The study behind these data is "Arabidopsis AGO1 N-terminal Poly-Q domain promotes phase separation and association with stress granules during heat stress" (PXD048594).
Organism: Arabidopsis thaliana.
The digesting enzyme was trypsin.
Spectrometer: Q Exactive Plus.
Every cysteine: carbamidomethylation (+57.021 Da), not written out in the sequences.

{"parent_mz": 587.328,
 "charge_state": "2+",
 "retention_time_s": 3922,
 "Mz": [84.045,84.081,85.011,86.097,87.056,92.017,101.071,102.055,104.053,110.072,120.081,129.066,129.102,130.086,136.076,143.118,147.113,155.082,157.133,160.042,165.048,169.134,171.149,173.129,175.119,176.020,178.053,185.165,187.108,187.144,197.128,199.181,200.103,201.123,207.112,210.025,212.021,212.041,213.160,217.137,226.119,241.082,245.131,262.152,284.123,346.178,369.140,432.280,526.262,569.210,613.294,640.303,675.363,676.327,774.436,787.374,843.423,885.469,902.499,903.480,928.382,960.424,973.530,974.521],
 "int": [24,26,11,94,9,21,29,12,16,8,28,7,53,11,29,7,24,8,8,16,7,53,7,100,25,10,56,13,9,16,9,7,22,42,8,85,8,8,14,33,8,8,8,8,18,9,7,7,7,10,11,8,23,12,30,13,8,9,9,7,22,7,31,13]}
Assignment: SIAQVNETALK
Chance of being right: 99%
Mods: none; Monoisotopic mass: 1172.6401 Da; Bond coverage: 7 of 10; Order not shown by the fragments: S1-I2, N6-E7, A9-L10
Peak identities: immonium E-H2O = 84.05, immonium K-NH3 = 84.08, immonium L/I = 86.10, immonium N = 87.06, immonium Q = 101.07, immonium E = 102.06, y1-H2O = 129.10, y1-NH3 = 130.09, y1 = 147.11, a2 = 173.13, b2 = 201.12, y4 = 432.28, y6 = 675.36, y7 = 774.44, b8 = 843.42, y8-NH3 = 885.47, y8 = 902.50, y9 = 973.53